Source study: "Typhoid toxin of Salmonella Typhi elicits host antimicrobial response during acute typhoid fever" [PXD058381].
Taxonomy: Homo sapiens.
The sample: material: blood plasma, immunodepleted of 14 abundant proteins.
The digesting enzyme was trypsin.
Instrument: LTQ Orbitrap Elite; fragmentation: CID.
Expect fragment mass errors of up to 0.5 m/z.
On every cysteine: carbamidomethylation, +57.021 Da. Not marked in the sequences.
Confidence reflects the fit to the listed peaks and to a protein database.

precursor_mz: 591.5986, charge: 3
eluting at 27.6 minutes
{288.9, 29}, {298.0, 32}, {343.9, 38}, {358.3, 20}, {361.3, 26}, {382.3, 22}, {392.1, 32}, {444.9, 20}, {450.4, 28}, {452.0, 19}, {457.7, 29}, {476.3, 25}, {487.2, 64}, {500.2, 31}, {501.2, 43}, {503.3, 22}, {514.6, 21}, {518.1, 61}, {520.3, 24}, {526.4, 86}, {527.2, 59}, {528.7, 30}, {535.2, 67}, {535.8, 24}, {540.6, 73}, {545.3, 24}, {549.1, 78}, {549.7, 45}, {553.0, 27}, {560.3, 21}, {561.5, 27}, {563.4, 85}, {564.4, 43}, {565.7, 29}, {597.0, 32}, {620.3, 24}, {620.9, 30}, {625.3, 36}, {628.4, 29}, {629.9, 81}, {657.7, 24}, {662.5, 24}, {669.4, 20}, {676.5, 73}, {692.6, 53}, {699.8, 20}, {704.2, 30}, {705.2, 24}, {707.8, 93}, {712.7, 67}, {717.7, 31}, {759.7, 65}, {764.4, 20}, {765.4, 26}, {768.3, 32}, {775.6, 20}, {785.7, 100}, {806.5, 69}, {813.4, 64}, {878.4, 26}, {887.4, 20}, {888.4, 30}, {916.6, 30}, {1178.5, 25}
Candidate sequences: {"CHT[-18.0106]CQNGGTVILMDGK": 0.80, "CHTCQNGGT[-18.0106]VILMDGK": 0.05}
Same sequence; the site is what is uncertain.
Protein: Complement component C9 (C9, P02748); Position in protein: 510-525; Precursor neutral mass: 1771.774 Da
Peak identities (best match): 450.4 = y4, 563.4 = y5, 676.5 = y6, 775.6 = y7, 553.0 = y11 2+, 298.0 = b2, 669.4 = b5, 392.1 = b6 2+, 549.1 = b10 2+, 662.5 = b12 2+, 785.7 = b14 2+, 545.3 = y5-H2O, 765.4 = b6-H2O